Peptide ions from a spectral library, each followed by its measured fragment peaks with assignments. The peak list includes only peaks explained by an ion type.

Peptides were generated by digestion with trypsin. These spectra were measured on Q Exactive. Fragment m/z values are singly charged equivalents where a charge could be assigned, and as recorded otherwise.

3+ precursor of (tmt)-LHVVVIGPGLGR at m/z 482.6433
Masse 143.118, Int. 1 internal IG-CO; Masse 155.081, Int. 8 internal GP; Masse 158.092, Int. 4 y1-NH3;
Masse 171.113, Int. 1 internal IG; Masse 175.119, Int. 12 y1; Masse 212.103, Int. 7 internal GPG;
Masse 215.114, Int. 3 y2-NH3; Masse 230.170, Int. 22 intact tag; Masse 232.141, Int. 3 y2;
Masse 240.660, Int. 56 b2^2+; Masse 268.165, Int. 4 internal IGP; Masse 315.259, Int. 8 a1;
Masse 325.186, Int. 4 internal IGPG; Masse 328.198, Int. 2 y3-NH3; Masse 343.254, Int. 26 b1;
Masse 345.225, Int. 3 y3; Masse 385.219, Int. 1 y4-NH3; Masse 402.246, Int. 14 y4;
Masse 452.318, Int. 7 a2; Masse 480.313, Int. 58 b2; Masse 499.298, Int. 24 y5;
Masse 539.293, Int. 7 y6-NH3; Masse 551.350, Int. 100 b9^2+; Masse 556.320, Int. 40 y6;
Masse 669.404, Int. 27 y7; Masse 749.523, Int. 1 a5; Masse 777.517, Int. 4 b5
Estimated confidence: confident

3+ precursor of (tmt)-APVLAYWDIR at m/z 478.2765
Masse 136.076, Int. 55 immonium Y; Masse 158.092, Int. 7 y1-NH3; Masse 159.092, Int. 22 immonium W;
Masse 175.119, Int. 43 y1; Masse 201.123, Int. 3 internal DI-CO; Masse 229.118, Int. 3 internal DI;
Masse 230.170, Int. 29 intact tag; Masse 271.176, Int. 8 y2-NH3; Masse 273.212, Int. 9 a1;
Masse 286.645, Int. 4 y4-NH3^2+; Masse 288.203, Int. 100 y2; Masse 301.207, Int. 57 b1;
Masse 302.113, Int. 5 internal WD; Masse 398.260, Int. 18 b2; Masse 403.230, Int. 8 y3;
Masse 465.177, Int. 3 internal YWD; Masse 469.334, Int. 28 a3; Masse 497.328, Int. 76 b3;
Masse 582.417, Int. 9 a4; Masse 589.310, Int. 12 y4; Masse 610.412, Int. 39 b4;
Masse 653.455, Int. 3 a5; Masse 681.450, Int. 12 b5; Masse 752.372, Int. 13 y5;
Masse 823.409, Int. 13 y6
Estimated confidence: confident

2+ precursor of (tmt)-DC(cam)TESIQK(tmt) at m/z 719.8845
Masse 230.170, Int. 73 intact tag; Masse 344.213, Int. 3 y4-NH3^2+; Masse 345.197, Int. 23 b1;
Masse 376.275, Int. 30 y1; Masse 477.232, Int. 10 a2; Masse 486.325, Int. 2 y2-H2O;
Masse 487.307, Int. 3 y2-NH3; Masse 504.334, Int. 22 y2; Masse 505.227, Int. 11 b2;
Masse 578.279, Int. 7 a3; Masse 606.275, Int. 5 b3; Masse 617.418, Int. 8 y3;
Masse 704.450, Int. 14 y4; Masse 707.323, Int. 9 a4; Masse 710.878, Int. 3 p-H2O^2+;
Masse 735.318, Int. 23 b4; Masse 794.355, Int. 7 a5; Masse 804.340, Int. 10 b5-H2O;
Masse 822.350, Int. 30 b5; Masse 833.493, Int. 7 y5; Masse 907.438, Int. 8 a6;
Masse 917.424, Int. 7 b6-H2O; Masse 934.540, Int. 6 y6; Masse 935.434, Int. 13 b6;
Masse 1035.496, Int. 2 a7; Masse 1063.491, Int. 12 b7; Masse 1094.571, Int. 10 y7;
Masse 1438.760, Int. 100 p
Estimated confidence: confident